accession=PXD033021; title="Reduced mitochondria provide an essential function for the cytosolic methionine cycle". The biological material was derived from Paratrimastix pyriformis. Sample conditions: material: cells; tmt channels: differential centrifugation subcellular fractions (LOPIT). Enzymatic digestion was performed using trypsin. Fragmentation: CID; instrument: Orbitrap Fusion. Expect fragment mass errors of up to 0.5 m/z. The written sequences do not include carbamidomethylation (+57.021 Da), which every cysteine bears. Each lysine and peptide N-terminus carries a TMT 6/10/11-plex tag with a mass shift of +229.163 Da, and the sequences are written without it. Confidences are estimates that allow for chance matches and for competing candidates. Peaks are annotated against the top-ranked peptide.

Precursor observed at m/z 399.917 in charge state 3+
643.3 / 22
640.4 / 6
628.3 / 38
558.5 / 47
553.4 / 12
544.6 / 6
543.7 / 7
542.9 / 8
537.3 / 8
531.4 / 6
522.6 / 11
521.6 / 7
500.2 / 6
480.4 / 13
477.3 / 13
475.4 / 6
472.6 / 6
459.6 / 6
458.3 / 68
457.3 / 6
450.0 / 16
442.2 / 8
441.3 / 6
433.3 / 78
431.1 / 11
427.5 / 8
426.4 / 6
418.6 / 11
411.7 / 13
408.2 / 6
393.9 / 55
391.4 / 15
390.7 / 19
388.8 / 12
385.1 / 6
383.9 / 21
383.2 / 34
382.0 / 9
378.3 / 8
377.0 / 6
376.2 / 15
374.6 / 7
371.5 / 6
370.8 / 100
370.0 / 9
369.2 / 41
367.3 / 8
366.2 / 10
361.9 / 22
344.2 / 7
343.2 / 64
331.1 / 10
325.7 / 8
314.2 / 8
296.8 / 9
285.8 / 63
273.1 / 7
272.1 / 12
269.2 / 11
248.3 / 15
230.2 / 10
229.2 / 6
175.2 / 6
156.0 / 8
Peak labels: {"370.8": "y5++", "433.3": "y2+", "458.3": "b2+", "343.2": "b1+", "285.8": "y3++ or y6+++", "393.9": "p-H2O+++", "628.3": "b4+", "383.2": "b5++", "376.2": "y1+", "411.7": "b6++", "314.2": "y4++"}
Candidates, best first: {"IDLGHGK": "almost certain, 99%"}
Mods: only the fixed ones | Chemical formula: C48[13C]8H94N12[15N]2O14 | Theoretical neutral mass: 1196.7283 Da | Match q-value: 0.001 | Precursor neutral mass: 1196.729 Da | Residues whose order the peaks leave open: none